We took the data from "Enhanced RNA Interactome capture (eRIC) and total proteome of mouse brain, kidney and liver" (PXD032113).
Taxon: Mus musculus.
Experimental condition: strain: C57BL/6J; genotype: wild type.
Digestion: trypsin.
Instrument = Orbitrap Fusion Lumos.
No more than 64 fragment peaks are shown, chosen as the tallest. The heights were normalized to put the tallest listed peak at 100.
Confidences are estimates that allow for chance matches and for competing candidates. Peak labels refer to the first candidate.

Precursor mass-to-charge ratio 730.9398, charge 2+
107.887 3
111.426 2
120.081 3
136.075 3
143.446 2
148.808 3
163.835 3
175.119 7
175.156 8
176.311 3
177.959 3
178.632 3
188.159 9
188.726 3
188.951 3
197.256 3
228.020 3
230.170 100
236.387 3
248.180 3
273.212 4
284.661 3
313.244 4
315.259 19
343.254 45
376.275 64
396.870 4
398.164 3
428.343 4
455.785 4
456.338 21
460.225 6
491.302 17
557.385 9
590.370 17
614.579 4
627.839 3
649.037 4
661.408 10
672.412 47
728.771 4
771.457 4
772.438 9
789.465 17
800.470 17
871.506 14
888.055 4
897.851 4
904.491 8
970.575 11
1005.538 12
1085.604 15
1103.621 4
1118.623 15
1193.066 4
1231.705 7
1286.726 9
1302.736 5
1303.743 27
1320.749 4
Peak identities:
y1 +K(tmt)	376.275
y2 +D	491.302
y3 +V	590.370
y4 +A	661.408
y5 +Q	789.465
y6 +D	904.491
y7 +T	1005.538
y8 +L	1118.623
b1 +(tmt)-L	343.254
b2 +L	456.338
b3 +T	557.385
b4 +D	672.412
b5 +Q	800.470
b6 +A	871.506
b7 +V	970.575
b8 +D	1085.604
y5-18	771.457
y5-17	772.438
a1	315.259
a2	428.343
tag ion	230.170
Match: (tmt)-LLTDQAVDK(tmt)
Confidence: very high
Other possibilities: none in contention
Modifications: a TMT 6/10/11-plex tag on the N-terminus and a TMT 6/10/11-plex tag on K9
Elemental formula: C59[13C]8H115N13[15N]2O20
Intensity explained: 72%
Backbone bonds with an ion: 8 of 8